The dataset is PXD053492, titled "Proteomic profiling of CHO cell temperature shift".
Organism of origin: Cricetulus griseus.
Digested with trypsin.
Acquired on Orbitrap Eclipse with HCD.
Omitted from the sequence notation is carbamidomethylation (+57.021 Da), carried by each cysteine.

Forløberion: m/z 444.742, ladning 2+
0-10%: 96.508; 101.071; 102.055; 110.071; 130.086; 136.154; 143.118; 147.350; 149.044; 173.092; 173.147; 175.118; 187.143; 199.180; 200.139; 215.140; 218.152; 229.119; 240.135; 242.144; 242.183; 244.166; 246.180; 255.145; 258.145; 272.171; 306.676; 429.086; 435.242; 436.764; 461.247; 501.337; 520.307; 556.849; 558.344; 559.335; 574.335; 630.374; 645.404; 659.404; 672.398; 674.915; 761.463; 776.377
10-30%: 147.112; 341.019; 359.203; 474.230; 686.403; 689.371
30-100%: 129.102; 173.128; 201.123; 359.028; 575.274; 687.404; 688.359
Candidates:
1. SIITDSPR, probability 0.99
Fragment ions:
173.13  a2
175.12  y1
187.14  int(IT-CO)
201.12  b2
215.14  int(IT)
255.15  y2-NH3
272.17  y2
359.20  y3
474.23  y4
575.27  y5
688.36  y6